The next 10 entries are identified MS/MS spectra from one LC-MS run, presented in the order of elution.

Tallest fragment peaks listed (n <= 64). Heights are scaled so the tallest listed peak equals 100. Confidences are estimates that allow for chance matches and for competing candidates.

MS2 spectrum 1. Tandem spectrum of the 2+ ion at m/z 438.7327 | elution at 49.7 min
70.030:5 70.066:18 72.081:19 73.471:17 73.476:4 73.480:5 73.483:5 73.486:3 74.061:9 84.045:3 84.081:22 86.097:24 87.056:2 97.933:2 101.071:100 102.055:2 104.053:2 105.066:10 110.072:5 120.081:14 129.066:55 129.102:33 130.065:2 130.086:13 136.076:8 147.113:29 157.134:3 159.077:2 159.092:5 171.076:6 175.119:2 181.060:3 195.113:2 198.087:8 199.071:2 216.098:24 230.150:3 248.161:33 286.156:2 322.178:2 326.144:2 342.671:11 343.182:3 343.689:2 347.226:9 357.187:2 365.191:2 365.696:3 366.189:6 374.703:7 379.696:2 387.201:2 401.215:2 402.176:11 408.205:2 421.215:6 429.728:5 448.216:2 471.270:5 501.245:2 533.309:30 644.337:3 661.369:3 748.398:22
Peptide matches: {"GASQWVTK": 0.99}
Chemical formula: C39H61N11O12; Share of listed intensity explained: 72%; Residues the ladder does not order: G1-A2
Explained peaks: 101.071 is a2, 129.066 is b2, 129.102 is y1-H2O, 248.161 is y2, 533.309 is y4, 147.113 is y1, 216.098 is b3, 84.081 is immonium K-NH3, 748.398 is y6, 72.081 is immonium V, 130.086 is y1-NH3, 402.176 is int. SQW, 347.226 is y3, 74.061 is immonium T, 198.087 is b3-H2O, 374.703 is y6^2+, 366.189 is y6-NH3^2+, 429.728 is prec-H2O^2+, 159.092 is immonium W, 230.150 is y2-H2O, 644.337 is y5-NH3, 661.369 is y5, 84.045 is immonium Q-NH3, 365.696 is y6-H2O^2+, 387.201 is int. WVT, 501.245 is int. SQWV, 286.156 is int. WV, 159.077 is int. AS, 401.215 is y7-H2O^2+, 326.144 is b4-H2O, 322.178 is y5-H2O^2+

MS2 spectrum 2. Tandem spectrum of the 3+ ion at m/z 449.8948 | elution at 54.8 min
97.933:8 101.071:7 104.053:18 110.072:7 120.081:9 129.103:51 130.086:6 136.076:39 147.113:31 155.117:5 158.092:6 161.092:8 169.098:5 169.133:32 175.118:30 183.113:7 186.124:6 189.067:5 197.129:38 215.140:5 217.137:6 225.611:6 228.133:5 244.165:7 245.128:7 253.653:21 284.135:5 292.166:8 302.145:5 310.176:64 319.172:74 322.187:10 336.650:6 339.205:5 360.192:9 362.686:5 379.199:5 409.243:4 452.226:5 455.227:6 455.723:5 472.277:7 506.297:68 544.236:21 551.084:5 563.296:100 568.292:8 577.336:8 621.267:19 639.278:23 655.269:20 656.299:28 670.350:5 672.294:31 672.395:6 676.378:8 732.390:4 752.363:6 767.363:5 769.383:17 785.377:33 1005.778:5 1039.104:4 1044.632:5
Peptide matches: {"DKNADQIIMGSR": 0.99}
Chemical formula: C54H94N18O20S; Share of listed intensity explained: 36%; Residues the ladder does not order: D1-D5, G10-S11
Explained peaks: 563.296 is y5, 319.172 is y3, 785.377 is b7, 672.294 is b6, 175.118 is y1, 544.236 is b5, 655.269 is b6-NH3, 104.053 is immonium M, 676.378 is y6, 101.071 is immonium Q, 158.092 is y1-NH3, 225.611 is y4^2+, 336.650 is b6^2+, 302.145 is y3-NH3, 767.363 is b7-H2O

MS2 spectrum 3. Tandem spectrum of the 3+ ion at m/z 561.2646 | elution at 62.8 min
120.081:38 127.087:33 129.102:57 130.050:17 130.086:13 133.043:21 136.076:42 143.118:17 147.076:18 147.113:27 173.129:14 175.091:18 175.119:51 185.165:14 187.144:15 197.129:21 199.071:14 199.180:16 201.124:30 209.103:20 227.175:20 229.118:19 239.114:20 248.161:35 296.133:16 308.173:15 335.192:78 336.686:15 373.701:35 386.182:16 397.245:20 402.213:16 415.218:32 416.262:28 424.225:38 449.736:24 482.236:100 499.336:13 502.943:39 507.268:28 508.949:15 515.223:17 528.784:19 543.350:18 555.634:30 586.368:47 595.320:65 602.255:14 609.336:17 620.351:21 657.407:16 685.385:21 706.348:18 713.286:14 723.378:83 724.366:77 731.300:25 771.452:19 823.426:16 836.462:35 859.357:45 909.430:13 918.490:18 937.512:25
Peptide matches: {"THFESEQVEIGSYR": 0.99}
Chemical formula: C73H108N20O26; Share of listed intensity explained: 31%; Residues the ladder does not order: T1-H2, G11-Y13
Explained peaks: 482.236 is y4, 724.366 is y6, 595.320 is y5, 175.119 is y1, 859.357 is b7, 136.076 is immonium Y, 120.081 is immonium F, 731.300 is b6, 239.114 is b2, 706.348 is y6-H2O, 515.223 is b4, 823.426 is y7, 386.182 is b3, 713.286 is b6-H2O, 602.255 is b5

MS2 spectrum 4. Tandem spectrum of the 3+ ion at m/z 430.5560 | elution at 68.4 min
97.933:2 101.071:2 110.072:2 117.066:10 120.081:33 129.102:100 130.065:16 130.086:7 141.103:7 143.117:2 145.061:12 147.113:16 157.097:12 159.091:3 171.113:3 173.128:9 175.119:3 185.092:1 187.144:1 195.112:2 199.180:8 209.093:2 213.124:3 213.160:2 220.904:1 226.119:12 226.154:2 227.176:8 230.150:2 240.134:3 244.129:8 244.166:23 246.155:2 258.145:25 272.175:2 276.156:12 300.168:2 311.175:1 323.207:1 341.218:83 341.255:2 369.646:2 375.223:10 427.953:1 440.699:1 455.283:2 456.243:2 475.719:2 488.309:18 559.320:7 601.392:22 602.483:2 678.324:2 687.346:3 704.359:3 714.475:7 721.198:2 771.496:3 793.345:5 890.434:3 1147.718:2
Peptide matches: {"GVDKWTFDPPK": 0.99}
Chemical formula: C61H88N14O17; Share of listed intensity explained: 56%; Residues the ladder does not order: G1-V2, D3-K4
Explained peaks: 129.102 is a2, 341.218 is y3, 120.081 is immonium F, 244.166 is y2, 147.113 is y1, 157.097 is b2, 244.129 is a3, 130.086 is y1-NH3, 159.091 is immonium W, 890.434 is y7, 704.359 is y6, 687.346 is b6, 171.113 is y3^2+, 226.154 is y2-H2O, 195.112 is int. PP, 456.243 is y4, 323.207 is y3-H2O
Apparently also in the isolation window: SGLLLVEK/2 at m/z 429.77, with 145.061 is b2, 258.145 is b3, 276.156 is y2, 375.223 is y3, 488.309 is y4, 601.392 is y5, 714.475 is y6, 771.496 is y7

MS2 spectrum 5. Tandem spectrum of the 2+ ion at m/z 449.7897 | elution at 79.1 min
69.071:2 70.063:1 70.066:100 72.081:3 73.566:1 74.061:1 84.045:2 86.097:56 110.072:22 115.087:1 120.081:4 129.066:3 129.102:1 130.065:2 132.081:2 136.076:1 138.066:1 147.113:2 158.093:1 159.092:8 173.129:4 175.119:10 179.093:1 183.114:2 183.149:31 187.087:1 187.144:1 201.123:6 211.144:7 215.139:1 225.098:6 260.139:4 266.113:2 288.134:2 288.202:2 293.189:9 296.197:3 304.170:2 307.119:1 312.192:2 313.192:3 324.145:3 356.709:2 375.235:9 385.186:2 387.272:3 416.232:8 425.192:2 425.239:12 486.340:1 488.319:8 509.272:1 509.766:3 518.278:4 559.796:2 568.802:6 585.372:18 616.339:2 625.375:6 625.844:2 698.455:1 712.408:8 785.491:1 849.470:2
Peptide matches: {"ISIPITVR": 0.99}
Chemical formula: C41H75N11O11; Share of listed intensity explained: 66%; Residues the ladder does not order: T6-V7
Explained peaks: 70.066 is immonium P, 86.097 is immonium L/I, 183.149 is int. IP-CO, 585.372 is y5, 175.119 is y1, 293.189 is y5^2+, 375.235 is y3, 488.319 is y4, 211.144 is int. IP, 201.123 is b2, 173.129 is a2, 72.081 is immonium V, 296.197 is b3-H2O, 183.114 is b2-H2O, 312.192 is int. PIT, 785.491 is y7, 158.093 is y1-NH3, 187.144 is int. IT-CO, 215.139 is int. IT, 74.061 is immonium T, 698.455 is y6

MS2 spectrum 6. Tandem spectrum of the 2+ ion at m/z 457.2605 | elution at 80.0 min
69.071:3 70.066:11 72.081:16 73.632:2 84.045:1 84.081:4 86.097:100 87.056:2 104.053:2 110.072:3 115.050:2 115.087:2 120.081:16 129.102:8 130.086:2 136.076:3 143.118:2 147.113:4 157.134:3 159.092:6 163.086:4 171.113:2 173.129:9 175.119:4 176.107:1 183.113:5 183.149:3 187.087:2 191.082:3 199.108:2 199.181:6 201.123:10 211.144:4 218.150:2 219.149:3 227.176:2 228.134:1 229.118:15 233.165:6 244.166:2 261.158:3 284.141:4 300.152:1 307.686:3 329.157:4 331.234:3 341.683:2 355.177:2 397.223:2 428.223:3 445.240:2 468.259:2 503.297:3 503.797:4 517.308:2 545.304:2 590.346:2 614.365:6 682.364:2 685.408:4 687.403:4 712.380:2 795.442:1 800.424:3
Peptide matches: {"LDAPWIAK": 0.99}
Chemical formula: C44H68N10O11; Share of listed intensity explained: 57%; Residues the ladder does not order: none
Explained peaks: 86.097 is immonium L/I, 229.118 is b2, 70.066 is immonium P, 201.123 is a2, 129.102 is y1-H2O, 614.365 is y5, 159.092 is immonium W, 685.408 is y6, 147.113 is y1, 284.141 is int. PW, 84.081 is immonium K-NH3, 331.234 is y3, 800.424 is y7, 307.686 is y5^2+, 218.150 is y2, 397.223 is int. PWI, 130.086 is y1-NH3, 468.259 is int. APWI, 355.177 is int. APW, 517.308 is y4, 300.152 is b3

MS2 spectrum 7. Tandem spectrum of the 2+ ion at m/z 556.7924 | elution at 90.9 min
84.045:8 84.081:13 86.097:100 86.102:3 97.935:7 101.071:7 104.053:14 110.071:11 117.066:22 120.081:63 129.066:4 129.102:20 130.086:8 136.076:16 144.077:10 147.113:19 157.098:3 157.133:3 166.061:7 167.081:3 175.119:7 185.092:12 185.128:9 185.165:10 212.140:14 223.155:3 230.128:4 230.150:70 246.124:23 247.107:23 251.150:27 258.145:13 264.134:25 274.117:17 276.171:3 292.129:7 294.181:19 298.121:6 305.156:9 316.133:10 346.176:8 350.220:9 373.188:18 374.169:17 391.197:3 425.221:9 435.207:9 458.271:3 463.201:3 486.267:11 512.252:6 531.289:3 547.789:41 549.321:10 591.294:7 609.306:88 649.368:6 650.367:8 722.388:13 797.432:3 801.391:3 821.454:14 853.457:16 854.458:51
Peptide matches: {"QYVIPSMFK": 0.99}
Chemical formula: C53H81N11O13S; Share of listed intensity explained: 61%; Residues the ladder does not order: Q1-Y2
Explained peaks: 86.097 is immonium L/I, 609.306 is y5, 120.081 is immonium F, 547.789 is prec-H2O^2+, 264.134 is a2, 129.102 is y1-H2O, 294.181 is y2, 147.113 is y1, 373.188 is b3-H2O, 374.169 is b3-NH3, 274.117 is b2-H2O, 136.076 is immonium Y, 104.053 is immonium M, 821.454 is y7, 722.388 is y6, 84.081 is immonium K-NH3, 185.092 is int. PS, 486.267 is b4-H2O, 316.133 is int. PSM, 305.156 is y5^2+, 425.221 is y3, 84.045 is immonium Q-NH3, 130.086 is y1-NH3, 101.071 is a1, 292.129 is b2, 591.294 is y5-H2O, 298.121 is int. PSM-H2O, 512.252 is y4, 276.171 is y2-H2O, 801.391 is b7-H2O, 463.201 is int. PSMF, 157.098 is int. PS-CO, 167.081 is int. PS-H2O, 391.197 is b3

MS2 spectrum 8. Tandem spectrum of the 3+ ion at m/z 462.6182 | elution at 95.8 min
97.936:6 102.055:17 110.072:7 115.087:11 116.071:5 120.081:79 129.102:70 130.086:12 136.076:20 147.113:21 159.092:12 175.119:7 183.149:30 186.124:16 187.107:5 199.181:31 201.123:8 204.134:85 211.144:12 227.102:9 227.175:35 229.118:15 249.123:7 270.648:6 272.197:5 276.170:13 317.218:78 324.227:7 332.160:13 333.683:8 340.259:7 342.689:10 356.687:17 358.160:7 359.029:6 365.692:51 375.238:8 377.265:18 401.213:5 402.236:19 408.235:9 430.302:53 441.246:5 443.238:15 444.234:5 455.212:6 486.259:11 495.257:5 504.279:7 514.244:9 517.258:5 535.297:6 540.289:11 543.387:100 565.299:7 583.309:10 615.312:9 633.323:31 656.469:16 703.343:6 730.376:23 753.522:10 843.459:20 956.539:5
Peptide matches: {"FKVEEPILLLGK": 0.99}
Chemical formula: C67H112N14O17; Share of listed intensity explained: 80%; Residues the ladder does not order: F1-K2
Explained peaks: 543.387 is y5, 204.134 is y2, 120.081 is immonium F, 317.218 is y3, 129.102 is y1-H2O, 430.302 is y4, 365.692 is b6^2+, 227.175 is int. IL, 633.323 is b5, 199.181 is int. IL-CO, 183.149 is int. PI-CO, 730.376 is b6, 147.113 is y1, 843.459 is b7, 377.265 is y7^2+, 356.687 is b6-H2O^2+, 102.055 is immonium E, 656.469 is y6, 186.124 is y2-H2O, 229.118 is int. VE, 276.170 is b2, 130.086 is y1-NH3, 211.144 is int. PI, 486.259 is int. KVEE, 753.522 is y7, 227.102 is int. EP, 615.312 is b5-H2O, 375.238 is b3, 201.123 is int. VE-CO, 340.259 is int. ILL, 358.160 is int. VEE, 504.279 is b4, 324.227 is int. PIL, 455.212 is int. VEEP, 956.539 is b8, 272.197 is y5^2+, 187.107 is y2-NH3

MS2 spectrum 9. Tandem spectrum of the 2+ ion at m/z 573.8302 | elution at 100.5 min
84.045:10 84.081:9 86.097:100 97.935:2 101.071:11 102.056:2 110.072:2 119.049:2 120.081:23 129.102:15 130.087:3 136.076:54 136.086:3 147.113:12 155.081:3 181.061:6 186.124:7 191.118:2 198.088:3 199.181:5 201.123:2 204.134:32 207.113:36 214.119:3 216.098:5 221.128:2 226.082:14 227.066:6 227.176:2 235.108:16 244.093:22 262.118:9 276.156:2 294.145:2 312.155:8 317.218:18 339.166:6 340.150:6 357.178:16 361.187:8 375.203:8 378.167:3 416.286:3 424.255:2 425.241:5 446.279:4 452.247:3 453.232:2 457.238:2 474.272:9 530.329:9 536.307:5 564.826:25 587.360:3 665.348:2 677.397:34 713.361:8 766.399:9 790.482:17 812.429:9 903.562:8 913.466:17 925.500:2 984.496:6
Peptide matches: {"QDIIFNVIGK": 0.99}
Chemical formula: C53H87N13O15; Share of listed intensity explained: 70%; Residues the ladder does not order: Q1-D2
Explained peaks: 86.097 is immonium L/I, 677.397 is y6, 204.134 is y2, 564.826 is prec-H2O^2+, 120.081 is immonium F, 244.093 is b2, 317.218 is y3, 790.482 is y7, 357.178 is b3, 129.102 is y1-H2O, 226.082 is b2-H2O, 147.113 is y1, 101.071 is a1, 84.045 is immonium Q-NH3, 812.429 is b7-H2O, 474.272 is int. IFNV, 262.118 is int. FN, 84.081 is immonium K-NH3, 530.329 is y5, 361.187 is int. FNV, 713.361 is b6-H2O, 903.562 is y8, 375.203 is int. IFN, 186.124 is y2-H2O, 227.066 is b2-NH3, 340.150 is b3-NH3, 339.166 is b3-H2O, 216.098 is a2, 199.181 is int. II-CO, 416.286 is y4, 214.119 is int. NV, 130.087 is y1-NH3, 452.247 is b4-H2O, 453.232 is b4-NH3, 227.176 is int. II
Apparently also in the isolation window: YAFTEFLEK/2 at m/z 574.29, with 235.108 is b2, 276.156 is y2, 536.307 is y4, 665.348 is y5, 766.399 is y6, 913.466 is y7

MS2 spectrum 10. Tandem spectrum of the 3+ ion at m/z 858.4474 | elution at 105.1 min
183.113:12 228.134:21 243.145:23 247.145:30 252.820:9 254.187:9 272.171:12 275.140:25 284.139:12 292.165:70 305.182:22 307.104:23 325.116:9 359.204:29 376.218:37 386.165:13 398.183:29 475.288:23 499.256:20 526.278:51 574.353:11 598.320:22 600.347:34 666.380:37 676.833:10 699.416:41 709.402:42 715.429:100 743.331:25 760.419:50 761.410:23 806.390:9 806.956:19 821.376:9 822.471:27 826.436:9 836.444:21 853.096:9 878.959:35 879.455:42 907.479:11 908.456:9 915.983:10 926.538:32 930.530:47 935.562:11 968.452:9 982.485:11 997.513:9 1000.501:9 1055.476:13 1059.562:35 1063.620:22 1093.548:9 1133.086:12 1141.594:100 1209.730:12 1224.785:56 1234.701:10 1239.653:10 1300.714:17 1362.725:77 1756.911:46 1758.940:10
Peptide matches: {"YKPWNKPPFDAGLEGLGEVVATGK": 0.90}
Chemical formula: C120H181N29O34; Share of listed intensity explained: 42%; Residues the ladder does not order: Y1-K2, P3-K6, P7-D10, A11-L13, G15-L16, G17-E18, T22-K24
Explained peaks: 1141.594 is y22^2+, 292.165 is b2, 526.278 is int. KPWN, 760.419 is y8, 930.530 is y10, 1756.911 is y18, 879.455 is y18^2+ isotope, 376.218 is y4, 878.959 is y18^2+, 1059.562 is y11, 398.183 is int. PWN, 275.140 is b2-NH3, 475.288 is y5, 305.182 is y3, 228.134 is int. GLG, 1300.714 is y14, 1133.086 is y22-NH3^2+, 574.353 is y6, 1000.501 is b18^2+

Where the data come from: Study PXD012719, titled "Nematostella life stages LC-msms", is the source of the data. Species: Nematostella vectensis. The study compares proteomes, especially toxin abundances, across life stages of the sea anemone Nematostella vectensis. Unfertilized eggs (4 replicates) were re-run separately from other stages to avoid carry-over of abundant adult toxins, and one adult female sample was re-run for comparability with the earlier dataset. Proteolysis: trypsin. How were the spectra acquired? On Q Exactive, using HCD.